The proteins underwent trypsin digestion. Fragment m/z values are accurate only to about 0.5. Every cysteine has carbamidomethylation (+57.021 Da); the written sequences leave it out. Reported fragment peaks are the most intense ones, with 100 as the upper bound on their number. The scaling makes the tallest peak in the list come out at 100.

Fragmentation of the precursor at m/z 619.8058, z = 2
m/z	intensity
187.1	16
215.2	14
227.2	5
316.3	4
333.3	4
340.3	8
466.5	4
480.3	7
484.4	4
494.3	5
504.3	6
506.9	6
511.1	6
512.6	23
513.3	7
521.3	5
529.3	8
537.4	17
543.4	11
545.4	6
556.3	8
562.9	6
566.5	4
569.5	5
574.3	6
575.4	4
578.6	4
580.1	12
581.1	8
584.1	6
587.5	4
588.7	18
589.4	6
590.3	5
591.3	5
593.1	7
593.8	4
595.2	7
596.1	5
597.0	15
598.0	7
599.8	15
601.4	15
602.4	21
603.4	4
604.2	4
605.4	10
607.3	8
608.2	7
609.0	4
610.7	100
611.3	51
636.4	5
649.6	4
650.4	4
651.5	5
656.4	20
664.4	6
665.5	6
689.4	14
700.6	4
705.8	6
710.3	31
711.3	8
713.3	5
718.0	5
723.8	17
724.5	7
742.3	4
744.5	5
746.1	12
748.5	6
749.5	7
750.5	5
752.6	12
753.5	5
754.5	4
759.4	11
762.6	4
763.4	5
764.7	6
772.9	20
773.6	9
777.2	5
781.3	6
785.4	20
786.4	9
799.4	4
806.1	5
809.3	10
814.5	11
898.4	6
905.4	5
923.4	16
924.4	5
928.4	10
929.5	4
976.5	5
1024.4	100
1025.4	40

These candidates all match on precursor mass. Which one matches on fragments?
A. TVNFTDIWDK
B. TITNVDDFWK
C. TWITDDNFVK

Which one? B, TITNVDDFWK. b and y ions that find a matching peak: 4 for A, 13 for B and 2 for C.

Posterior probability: 0.99
Matched peaks:
mz,ion
187.1,a2+
215.2,b2+
333.3,y2+
480.3,y3+
529.3,b5+
595.2,y4+
610.7,prec-H2O++
710.3,y5+
711.3,y5+ isotope
742.3,b7-NH3+
759.4,b7+
809.3,y6+
905.4,y7-H2O+
923.4,y7+
924.4,y7+ isotope
1024.4,y8+
1025.4,y8+ isotope